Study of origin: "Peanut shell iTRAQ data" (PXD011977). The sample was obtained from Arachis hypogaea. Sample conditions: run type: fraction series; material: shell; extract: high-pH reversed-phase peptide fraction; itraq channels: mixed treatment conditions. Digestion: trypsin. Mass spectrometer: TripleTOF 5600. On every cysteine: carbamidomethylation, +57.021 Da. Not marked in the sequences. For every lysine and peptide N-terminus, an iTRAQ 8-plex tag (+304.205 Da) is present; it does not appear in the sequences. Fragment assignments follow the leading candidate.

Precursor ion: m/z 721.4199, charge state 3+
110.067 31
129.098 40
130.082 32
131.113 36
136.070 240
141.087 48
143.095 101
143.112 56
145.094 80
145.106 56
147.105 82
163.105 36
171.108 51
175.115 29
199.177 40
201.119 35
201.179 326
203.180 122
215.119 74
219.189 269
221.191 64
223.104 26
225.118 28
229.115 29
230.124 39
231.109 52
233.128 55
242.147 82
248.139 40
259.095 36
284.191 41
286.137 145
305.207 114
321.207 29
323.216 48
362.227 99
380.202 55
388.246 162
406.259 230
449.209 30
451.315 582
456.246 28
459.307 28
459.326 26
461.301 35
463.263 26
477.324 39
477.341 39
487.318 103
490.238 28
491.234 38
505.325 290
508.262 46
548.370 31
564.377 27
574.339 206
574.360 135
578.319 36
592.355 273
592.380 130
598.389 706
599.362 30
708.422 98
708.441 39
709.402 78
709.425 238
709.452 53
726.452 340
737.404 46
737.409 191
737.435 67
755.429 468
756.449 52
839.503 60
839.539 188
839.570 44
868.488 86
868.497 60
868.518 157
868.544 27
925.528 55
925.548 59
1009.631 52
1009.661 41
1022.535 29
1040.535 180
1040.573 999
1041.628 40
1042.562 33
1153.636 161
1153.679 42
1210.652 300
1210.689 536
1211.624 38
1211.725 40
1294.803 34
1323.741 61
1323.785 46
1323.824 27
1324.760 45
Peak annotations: 451.315 [y1]; 598.389 [y2]; 726.452 [y3]; 839.539 [y4]; 1009.631 [y6]; 406.259 [b1]; 505.325 [b2]; 592.355 [b3]; 755.429 [b4]; 868.518 [b5]; 925.528 [b6]; 1040.573 [b7]; 1153.636 [b8]; 1210.652 [b9]; 1323.741 [b10]; 709.425 [y3-NH3]; 487.318 [b2-H2O]; 574.360 [b3-H2O]; 737.409 [b4-H2O]; 1022.535 [b7-H2O]; 477.341 [a2]; 564.377 [a3]; 242.147 [int. LQ]; 286.137 [int. LGD]
Putative peptide: TVSYLGDLGLLQFK
Probability correct: 0.99
Runners-up: n/a
Mods: only the fixed ones
Monoisotopic mass: 2161.2608 Da
Share of listed intensity explained: 52%
Neutral mass: 2161.238 Da